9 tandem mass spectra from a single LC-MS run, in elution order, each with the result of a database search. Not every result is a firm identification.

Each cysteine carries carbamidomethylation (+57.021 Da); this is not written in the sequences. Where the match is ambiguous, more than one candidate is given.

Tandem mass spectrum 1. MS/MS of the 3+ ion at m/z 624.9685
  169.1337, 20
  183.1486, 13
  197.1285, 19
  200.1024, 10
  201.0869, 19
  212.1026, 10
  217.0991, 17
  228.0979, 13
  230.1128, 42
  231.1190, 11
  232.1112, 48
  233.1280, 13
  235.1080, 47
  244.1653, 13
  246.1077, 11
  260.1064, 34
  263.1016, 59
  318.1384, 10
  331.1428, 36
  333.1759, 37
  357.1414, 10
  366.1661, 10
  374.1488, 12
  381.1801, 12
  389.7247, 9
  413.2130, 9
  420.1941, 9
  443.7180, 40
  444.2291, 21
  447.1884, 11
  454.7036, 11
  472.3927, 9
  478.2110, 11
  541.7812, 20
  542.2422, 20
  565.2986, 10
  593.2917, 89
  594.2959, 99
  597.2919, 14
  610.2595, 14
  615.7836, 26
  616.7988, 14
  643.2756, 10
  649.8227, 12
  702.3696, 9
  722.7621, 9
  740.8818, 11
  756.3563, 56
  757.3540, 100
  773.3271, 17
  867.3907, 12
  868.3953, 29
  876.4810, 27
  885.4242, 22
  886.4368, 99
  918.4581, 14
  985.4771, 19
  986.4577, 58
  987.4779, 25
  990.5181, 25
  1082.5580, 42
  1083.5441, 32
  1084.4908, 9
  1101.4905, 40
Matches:
#1 SGTESLSEPVPSHSFSPK (90%)
Molecular formula: C81H125N21O30
Mass error: -3.4 ppm
Bond coverage: 7 of 17
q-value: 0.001
Stretches of unproven order: S1-T3, E4-L6, S7-E8, P9-V10, P11-S12, S14-S16, P17-K18
Identified fragments: 228.0979 [b3-H2O]; 231.1190 [y4-NH3++]; 244.1653 [y2]; 246.1077 [b3]; 357.1414 [b4-H2O]; 443.7180 [y8++]; 541.7812 [y10++]; 565.2986 [y5]; 597.2919 [y11-H2O++]; 649.8227 [y12++]; 702.3696 [y6]; 740.8818 [y14-H2O++]; 773.3271 [b8-H2O]; 886.4368 [y8]; 987.4779 [b10]; 1082.5580 [y10]

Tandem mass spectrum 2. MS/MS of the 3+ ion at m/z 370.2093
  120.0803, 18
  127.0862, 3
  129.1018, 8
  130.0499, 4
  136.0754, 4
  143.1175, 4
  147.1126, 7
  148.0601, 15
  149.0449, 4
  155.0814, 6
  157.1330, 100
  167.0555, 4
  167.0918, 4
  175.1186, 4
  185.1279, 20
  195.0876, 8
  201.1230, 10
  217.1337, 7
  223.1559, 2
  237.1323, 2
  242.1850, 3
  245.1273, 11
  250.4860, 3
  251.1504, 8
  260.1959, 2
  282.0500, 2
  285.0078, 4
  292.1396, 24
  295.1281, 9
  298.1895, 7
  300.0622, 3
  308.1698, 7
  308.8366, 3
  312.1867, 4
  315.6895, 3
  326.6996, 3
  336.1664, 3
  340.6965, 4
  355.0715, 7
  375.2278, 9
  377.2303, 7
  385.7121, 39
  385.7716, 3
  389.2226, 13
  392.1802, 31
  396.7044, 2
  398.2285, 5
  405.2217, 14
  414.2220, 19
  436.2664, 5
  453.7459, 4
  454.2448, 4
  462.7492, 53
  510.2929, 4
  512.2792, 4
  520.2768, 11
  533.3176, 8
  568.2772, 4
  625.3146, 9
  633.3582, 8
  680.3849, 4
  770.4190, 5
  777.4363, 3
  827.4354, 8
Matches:
#1 ALPGHLKPFE (99%)
Molecular formula: C53H81N13O13
Mass error: -1.4 ppm
Bond coverage: 8 of 9
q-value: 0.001
Stretches of unproven order: A1-L2
Identified fragments: 120.0803 [F immonium]; 127.0862 [int(PG-CO)]; 130.0499 [y1-H2O]; 148.0601 [y1]; 155.0814 [int(PG)]; 157.1330 [a2]; 167.0918 [int(GH-CO)]; 185.1279 [b2]; 195.0876 [int(GH)]; 217.1337 [int(PF-CO)]; 223.1559 [int(HL-CO)]; 242.1850 [int(LK)]; 245.1273 [int(PF)]; 251.1504 [int(HL)]; 292.1396 [int(PGH)]; 295.1281 [y2]; 308.1698 [int(GHL)]; 308.8366 [y8+++]; 385.7121 [y6++]; 392.1802 [y3]; 405.2217 [y7-H2O++]; 414.2220 [y7++]; 436.2664 [int(GHLK)]; 453.7459 [y8-H2O++]; 454.2448 [y8-H2O++ M+1]; 462.7492 [y8++]; 520.2768 [y4]; 533.3176 [int(PGHLK)]; 633.3582 [y5]; 770.4190 [y6]; 827.4354 [y7]

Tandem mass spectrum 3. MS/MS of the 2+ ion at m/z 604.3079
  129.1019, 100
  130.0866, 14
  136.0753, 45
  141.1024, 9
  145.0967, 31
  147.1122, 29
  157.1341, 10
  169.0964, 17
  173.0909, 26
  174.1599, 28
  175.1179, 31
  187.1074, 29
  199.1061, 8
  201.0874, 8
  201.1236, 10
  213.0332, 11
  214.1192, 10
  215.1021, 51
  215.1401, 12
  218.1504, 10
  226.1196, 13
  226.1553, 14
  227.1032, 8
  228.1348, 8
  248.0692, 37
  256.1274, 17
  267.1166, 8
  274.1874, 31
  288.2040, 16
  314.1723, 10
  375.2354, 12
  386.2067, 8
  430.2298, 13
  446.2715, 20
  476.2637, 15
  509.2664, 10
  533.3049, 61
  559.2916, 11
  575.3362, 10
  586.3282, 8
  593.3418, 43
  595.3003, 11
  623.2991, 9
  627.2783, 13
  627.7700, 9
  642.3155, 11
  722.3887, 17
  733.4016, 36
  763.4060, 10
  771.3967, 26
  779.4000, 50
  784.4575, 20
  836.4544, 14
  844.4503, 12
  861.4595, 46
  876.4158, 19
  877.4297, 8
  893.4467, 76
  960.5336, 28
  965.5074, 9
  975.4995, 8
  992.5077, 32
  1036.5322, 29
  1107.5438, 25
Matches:
#1 VDVNGEFATVR with an M+1 precursor (99%)
Molecular formula: C52H83N15O18
Bond coverage: 10 of 10
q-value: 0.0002
Stretches of unproven order: none
Identified fragments: 175.1179 [y1]; 187.1074 [a2]; 215.1021 [b2]; 274.1874 [y2]; 314.1723 [b3]; 375.2354 [y3]; 446.2715 [y4]; 575.3362 [y5-H2O]; 593.3418 [y5]; 595.3003 [precursor-NH3++]; 722.3887 [y6]; 779.4000 [y7]; 876.4158 [y8-NH3]; 893.4467 [y8]; 975.4995 [y9-NH3]; 992.5077 [y9]; 1107.5438 [y10]

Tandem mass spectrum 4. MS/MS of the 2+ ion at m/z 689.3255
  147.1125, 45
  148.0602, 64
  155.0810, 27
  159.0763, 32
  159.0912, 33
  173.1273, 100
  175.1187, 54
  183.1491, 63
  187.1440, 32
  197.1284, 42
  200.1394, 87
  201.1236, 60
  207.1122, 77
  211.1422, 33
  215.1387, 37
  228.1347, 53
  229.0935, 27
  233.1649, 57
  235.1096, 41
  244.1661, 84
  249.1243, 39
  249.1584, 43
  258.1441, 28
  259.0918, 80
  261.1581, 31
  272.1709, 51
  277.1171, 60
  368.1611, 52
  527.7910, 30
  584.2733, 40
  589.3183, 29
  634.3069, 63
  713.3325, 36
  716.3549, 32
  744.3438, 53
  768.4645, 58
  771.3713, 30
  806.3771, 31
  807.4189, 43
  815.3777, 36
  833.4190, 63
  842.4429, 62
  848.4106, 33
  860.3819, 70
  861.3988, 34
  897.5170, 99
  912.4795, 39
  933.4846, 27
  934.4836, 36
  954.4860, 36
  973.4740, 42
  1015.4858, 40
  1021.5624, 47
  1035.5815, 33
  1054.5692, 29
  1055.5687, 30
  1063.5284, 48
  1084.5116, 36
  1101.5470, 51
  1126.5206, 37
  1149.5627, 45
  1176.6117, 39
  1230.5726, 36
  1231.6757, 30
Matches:
#1 FSQMLHPIFEE (99%)
Molecular formula: C64H92N14O18S
Mass error: -5.1 ppm
Bond coverage: 8 of 10
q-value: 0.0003
Stretches of unproven order: M4-L5, P7-I8
Identified fragments: 148.0602 [y1]; 207.1122 [a2]; 235.1096 [b2]; 259.0918 [y2-H2O]; 634.3069 [y5]; 716.3549 [a6]; 744.3438 [b6]; 771.3713 [y6]; 954.4860 [b8]; 1015.4858 [y8]; 1084.5116 [b9-NH3]; 1101.5470 [b9]; 1126.5206 [y9-NH3]; 1230.5726 [y10]

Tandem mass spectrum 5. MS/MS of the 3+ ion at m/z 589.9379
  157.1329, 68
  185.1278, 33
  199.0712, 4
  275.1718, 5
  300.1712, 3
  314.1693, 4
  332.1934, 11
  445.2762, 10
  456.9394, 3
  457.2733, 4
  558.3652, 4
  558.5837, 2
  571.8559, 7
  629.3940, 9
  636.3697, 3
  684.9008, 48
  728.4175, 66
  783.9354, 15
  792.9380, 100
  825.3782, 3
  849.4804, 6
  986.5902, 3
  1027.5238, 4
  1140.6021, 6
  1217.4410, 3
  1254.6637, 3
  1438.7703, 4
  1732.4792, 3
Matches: no peptide assigned

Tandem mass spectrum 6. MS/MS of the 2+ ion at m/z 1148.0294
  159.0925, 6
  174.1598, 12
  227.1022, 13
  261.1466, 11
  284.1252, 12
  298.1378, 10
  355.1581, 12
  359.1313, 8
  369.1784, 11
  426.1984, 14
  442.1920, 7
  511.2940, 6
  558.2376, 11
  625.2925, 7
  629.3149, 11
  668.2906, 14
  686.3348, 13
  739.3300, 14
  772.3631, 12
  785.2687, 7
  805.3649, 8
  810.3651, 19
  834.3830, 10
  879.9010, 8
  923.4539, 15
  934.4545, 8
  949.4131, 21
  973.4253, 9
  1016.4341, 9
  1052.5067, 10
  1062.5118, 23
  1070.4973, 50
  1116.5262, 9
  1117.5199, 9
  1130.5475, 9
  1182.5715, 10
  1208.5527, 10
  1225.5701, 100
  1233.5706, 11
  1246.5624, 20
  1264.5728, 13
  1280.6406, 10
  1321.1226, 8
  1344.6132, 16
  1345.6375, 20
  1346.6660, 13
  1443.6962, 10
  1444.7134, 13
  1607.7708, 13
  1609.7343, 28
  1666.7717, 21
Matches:
#1 KSDLFQDDLYPDTAGPEAALE (90%)
Molecular formula: C101H151N23O38
Mass error: -6.4 ppm
Bond coverage: 7 of 20
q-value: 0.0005
Stretches of unproven order: K1-D7, P11-A14, P16-A19, L20-E21
Identified fragments: 227.1022 [int(PE)]; 261.1466 [y2]; 284.1252 [int(GPE)]; 298.1378 [int(PEA)]; 355.1581 [int(AGPE)]; 369.1784 [int(PEAA)]; 442.1920 [int(PDTAG)]; 629.3149 [y6]; 686.3348 [y7]; 805.3649 [b14++]; 834.3830 [b7]; 949.4131 [b8]; 973.4253 [b18-H2O++]; 1052.5067 [y11-H2O]; 1062.5118 [b9]; 1070.4973 [y11]; 1208.5527 [b10-NH3]; 1225.5701 [b10]; 1233.5706 [y12]; 1346.6660 [y13]; 1609.7343 [b14]; 1666.7717 [b15]

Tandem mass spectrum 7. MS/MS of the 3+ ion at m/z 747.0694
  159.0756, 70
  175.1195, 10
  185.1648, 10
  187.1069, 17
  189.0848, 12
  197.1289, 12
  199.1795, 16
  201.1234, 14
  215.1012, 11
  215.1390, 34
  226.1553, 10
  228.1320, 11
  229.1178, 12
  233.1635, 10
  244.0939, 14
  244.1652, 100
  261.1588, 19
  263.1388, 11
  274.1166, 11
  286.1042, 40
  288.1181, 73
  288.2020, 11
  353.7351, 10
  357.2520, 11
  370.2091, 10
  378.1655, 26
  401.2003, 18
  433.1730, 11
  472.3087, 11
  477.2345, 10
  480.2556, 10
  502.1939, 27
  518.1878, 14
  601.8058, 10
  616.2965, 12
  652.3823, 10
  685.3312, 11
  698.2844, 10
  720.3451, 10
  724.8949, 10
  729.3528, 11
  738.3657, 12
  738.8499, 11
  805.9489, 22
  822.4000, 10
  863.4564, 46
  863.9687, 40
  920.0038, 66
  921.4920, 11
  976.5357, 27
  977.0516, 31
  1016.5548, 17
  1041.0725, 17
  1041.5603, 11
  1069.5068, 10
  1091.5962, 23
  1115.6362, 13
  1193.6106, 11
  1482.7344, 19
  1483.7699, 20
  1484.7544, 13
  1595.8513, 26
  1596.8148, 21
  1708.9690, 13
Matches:
#1 SAEILDSDVLDRPLNIMIPK (90%)
Molecular formula: C98H167N25O32S
Mass error: -2.9 ppm
Bond coverage: 7 of 19
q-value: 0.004
Stretches of unproven order: S1-A2, S7-M17, P19-K20
Identified fragments: 159.0756 [b2]; 226.1553 [y2-H2O]; 244.1652 [y2]; 288.1181 [b3]; 357.2520 [y3]; 401.2003 [b4]; 805.9489 [y14++]; 863.4564 [y15++]; 920.0038 [y16++]; 976.5357 [y17++]; 1041.0725 [y18++]

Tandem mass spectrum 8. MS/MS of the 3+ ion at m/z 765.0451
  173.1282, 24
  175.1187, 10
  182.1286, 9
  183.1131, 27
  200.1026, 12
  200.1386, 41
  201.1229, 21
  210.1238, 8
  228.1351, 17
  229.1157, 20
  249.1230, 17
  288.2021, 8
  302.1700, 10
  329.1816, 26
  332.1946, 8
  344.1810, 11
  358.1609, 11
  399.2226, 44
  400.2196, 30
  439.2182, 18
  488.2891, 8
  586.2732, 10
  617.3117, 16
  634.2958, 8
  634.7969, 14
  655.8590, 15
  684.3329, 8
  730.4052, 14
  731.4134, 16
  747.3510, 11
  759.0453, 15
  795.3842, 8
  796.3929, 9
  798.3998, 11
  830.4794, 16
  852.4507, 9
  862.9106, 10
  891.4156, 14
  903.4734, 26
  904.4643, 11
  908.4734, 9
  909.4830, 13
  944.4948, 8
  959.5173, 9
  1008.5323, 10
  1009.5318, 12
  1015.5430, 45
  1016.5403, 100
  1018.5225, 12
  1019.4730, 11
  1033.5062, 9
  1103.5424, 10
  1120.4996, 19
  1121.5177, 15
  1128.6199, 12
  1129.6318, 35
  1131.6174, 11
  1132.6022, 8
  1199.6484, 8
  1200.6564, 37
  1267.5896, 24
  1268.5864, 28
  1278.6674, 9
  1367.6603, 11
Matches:
#1 QVLDLEDLVFTQ[+0.9840]GSHFMANK (80%)
Identified fragments: 200.1386 [a2]; 210.1238 [b2-H2O]; 228.1351 [b2]; 332.1946 [y3]; 439.2182 [b4-NH3]; 634.7969 [y11++]; 684.3329 [y12++]; 759.0453 [precursor-H2O+++]; 795.3842 [b7-H2O]; 796.3929 [b7-NH3]; 798.3998 [y14++]; 862.9106 [y15++]; 891.4156 [y8]; 908.4734 [b8-H2O]; 909.4830 [b8-NH3]; 1008.5323 [b9-NH3]; 1009.5318 [b9-NH3 M+1]; 1033.5062 [y18++]; 1121.5177 [y10]; 1268.5864 [y11]; 1367.6603 [y12]

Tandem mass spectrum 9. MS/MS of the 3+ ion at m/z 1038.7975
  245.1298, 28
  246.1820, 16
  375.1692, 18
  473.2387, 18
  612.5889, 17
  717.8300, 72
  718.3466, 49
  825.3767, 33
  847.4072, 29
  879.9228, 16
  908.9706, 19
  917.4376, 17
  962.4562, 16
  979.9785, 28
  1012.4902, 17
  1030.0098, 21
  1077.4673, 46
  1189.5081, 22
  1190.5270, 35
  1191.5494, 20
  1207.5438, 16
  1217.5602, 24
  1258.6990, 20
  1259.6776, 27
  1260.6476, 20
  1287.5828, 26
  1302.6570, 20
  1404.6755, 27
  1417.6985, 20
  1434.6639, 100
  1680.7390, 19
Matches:
#1 YTQPPTDLWDWFEPFLDDEEDLDVK with an M+1 precursor (90%)
Molecular formula: C145H197N29O48
Bond coverage: 6 of 24
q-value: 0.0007
Stretches of unproven order: Y1-D10, W11-E13, P14-F15, E19-D23, V24-K25
Identified fragments: 246.1820 [y2]; 375.1692 [b3-H2O]; 473.2387 [int(PFLD)]; 717.8300 [y12++]; 847.4072 [y7]; 1077.4673 [y9]; 1190.5270 [y10]; 1217.5602 [b10]; 1434.6639 [y12]

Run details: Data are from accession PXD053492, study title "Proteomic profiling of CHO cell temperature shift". Species: Cricetulus griseus. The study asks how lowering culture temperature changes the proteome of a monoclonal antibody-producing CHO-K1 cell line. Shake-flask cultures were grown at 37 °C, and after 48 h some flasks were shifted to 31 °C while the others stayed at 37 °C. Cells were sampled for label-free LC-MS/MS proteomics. Recorded for this sample: strain: CHO-K1 (monoclonal antibody producing); material: cells; medium: SFM-II; treatment: temperature shift to 31 °C. Protease for the digest: trypsin. Instrument: Orbitrap Eclipse, HCD.